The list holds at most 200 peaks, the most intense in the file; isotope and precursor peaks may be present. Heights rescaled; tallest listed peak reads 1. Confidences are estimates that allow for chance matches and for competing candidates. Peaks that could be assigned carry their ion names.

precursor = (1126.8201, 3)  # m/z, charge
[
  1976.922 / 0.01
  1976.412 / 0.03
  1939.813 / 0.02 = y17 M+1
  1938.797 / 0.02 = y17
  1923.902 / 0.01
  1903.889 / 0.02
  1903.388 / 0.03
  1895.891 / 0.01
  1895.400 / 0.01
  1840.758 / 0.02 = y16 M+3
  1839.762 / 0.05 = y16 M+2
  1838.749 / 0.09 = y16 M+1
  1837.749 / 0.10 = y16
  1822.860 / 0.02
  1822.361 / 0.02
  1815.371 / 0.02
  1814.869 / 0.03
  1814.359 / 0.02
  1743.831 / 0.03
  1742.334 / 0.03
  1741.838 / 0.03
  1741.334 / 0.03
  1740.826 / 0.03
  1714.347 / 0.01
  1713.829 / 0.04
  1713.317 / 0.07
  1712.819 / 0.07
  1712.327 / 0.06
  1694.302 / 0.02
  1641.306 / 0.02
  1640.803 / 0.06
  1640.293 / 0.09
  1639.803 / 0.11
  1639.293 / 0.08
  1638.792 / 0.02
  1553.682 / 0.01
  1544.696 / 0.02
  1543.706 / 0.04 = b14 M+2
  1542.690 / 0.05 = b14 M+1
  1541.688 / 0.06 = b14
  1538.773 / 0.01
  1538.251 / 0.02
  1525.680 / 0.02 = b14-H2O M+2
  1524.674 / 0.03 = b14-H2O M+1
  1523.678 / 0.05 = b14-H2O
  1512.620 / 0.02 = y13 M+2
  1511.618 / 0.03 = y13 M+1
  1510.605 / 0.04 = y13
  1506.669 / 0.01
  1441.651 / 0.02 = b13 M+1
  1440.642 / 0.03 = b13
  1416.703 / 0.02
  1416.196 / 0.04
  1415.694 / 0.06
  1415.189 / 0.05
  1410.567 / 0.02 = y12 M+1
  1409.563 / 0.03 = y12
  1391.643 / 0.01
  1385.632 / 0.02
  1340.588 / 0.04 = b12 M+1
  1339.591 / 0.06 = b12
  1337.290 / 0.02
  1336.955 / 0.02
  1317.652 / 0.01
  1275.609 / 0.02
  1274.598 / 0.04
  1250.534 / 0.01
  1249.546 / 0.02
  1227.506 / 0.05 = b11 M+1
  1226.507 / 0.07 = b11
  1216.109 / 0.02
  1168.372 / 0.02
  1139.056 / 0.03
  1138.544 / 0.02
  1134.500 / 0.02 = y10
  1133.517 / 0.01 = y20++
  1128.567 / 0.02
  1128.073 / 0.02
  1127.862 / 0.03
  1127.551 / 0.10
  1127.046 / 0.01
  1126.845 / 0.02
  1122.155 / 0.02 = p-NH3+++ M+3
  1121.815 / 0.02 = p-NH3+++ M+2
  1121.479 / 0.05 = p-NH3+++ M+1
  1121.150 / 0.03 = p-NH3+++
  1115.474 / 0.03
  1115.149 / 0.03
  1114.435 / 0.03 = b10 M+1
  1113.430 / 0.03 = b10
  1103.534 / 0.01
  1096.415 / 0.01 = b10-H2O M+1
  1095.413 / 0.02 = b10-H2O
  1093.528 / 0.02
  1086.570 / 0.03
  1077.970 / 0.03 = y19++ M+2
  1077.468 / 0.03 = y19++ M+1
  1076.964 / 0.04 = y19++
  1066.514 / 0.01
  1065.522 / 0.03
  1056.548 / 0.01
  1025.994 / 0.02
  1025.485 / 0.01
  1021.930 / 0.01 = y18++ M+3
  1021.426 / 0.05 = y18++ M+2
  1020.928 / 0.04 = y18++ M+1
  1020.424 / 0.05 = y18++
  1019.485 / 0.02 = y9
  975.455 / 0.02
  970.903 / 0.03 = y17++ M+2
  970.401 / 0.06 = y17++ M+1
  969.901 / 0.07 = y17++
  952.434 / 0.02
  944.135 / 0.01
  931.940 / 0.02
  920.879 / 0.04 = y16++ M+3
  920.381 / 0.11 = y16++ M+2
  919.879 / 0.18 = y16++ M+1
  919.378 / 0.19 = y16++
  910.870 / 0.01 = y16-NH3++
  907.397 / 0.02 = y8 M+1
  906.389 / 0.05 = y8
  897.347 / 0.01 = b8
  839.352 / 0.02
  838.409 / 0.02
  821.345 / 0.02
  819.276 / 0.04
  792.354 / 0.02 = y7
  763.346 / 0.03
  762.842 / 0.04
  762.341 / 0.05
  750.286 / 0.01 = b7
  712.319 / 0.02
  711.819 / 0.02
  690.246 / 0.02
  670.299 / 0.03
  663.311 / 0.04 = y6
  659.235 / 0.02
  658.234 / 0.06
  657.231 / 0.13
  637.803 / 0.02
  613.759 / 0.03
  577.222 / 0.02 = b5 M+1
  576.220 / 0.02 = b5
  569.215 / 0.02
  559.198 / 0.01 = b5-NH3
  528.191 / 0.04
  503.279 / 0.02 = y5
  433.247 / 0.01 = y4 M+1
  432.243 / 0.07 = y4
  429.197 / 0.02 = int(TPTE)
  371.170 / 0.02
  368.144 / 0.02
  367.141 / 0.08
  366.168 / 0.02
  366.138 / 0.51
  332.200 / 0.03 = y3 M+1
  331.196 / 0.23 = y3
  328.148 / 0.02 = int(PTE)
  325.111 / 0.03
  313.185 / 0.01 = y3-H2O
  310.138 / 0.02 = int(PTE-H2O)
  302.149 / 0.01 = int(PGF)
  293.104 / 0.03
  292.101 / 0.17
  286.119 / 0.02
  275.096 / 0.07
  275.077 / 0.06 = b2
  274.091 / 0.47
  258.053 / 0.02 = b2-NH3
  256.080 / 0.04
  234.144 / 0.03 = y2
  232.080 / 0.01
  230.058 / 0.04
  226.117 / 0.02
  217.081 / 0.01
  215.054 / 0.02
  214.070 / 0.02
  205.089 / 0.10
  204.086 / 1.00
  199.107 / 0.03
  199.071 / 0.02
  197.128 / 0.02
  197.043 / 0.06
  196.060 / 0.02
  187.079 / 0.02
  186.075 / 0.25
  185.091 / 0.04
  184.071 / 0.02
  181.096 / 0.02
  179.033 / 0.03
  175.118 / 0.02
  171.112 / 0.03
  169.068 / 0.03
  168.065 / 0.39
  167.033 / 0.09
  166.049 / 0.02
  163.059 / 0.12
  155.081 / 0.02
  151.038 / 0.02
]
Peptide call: C(+57.02)NPGFSSFSEIITTPTETC(+57.02)DDINEC(+57.02)ATPSK 99%
Modified residues: carbamidomethylation on C1, carbamidomethylation on C19 and carbamidomethylation on C25; Elemental formula: C140H216N36O55S3; Theoretical neutral mass: 3377.4374 Da; Explained intensity: 31%; Bond coverage: 20 of 29; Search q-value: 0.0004; Measured neutral mass: 3377.438 Da; Order taken from the database: C1-N2, P3-F5, S9-E10, P15-E17, C19-D20, S29-K30

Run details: Cleaved with trypsin. The technique used to fragment the peptides was HCD.